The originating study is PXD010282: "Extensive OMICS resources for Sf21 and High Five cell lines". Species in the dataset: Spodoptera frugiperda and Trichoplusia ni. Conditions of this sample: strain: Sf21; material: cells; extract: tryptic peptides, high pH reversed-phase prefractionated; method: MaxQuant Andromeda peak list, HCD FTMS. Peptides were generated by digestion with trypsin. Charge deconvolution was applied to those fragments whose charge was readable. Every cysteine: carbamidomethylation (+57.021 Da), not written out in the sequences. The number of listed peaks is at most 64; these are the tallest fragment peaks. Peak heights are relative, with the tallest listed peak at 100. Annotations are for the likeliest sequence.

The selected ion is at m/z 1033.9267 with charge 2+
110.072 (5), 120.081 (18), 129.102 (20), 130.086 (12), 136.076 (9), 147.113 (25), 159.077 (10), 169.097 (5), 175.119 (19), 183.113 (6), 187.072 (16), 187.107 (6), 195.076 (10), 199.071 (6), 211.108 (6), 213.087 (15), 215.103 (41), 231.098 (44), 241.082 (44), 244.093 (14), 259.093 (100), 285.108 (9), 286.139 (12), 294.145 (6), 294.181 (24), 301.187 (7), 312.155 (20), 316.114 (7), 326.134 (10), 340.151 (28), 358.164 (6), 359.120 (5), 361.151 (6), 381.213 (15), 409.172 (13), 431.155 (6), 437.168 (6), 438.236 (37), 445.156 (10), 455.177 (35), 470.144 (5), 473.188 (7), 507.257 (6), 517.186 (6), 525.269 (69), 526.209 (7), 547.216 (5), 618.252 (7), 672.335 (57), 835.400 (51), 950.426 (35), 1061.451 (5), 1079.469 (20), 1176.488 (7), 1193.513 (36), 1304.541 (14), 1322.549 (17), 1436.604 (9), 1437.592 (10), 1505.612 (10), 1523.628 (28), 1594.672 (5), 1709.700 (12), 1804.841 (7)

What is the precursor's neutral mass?
2065.839 Da, from (m/z − 1.00728) × 2.

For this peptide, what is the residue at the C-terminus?
Lysine (K)

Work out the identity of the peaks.
- y1, 147.113
- y2, 294.181
- y3, 381.213
- y4, 438.236
- y5, 525.269
- y6, 672.335
- y7, 835.400
- y8, 950.426
- y9, 1079.469
- y10, 1193.513
- y11, 1322.549
- y12, 1436.604
- y13, 1523.628
- y14, 1594.672
- y15, 1709.700
- b2, 259.093
- b3, 358.164
- b4, 473.188
- y1-H2O, 129.102
- y1-NH3, 130.086
- y5-H2O, 507.257
- y9-H2O, 1061.451
- y10-NH3, 1176.488
- y11-H2O, 1304.541
- y13-H2O, 1505.612
- b2-H2O, 241.082
- b3-H2O, 340.151
- b4-H2O, 455.177
- b5-H2O, 526.209
- a2, 231.098
- int AS, 159.077
- int DA, 187.072
- int VD-CO, 187.107
- int VD, 215.103
- int NE, 244.093
- int VDA, 286.139
- int NED, 359.120
- F immonium, 120.081
- Y immonium, 136.076

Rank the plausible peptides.
EEVDASNENEDYFSGSFK (near certain, 99%)

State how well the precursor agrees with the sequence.
Against the calculated m/z of 1033.9267, the error is 0.0 ppm.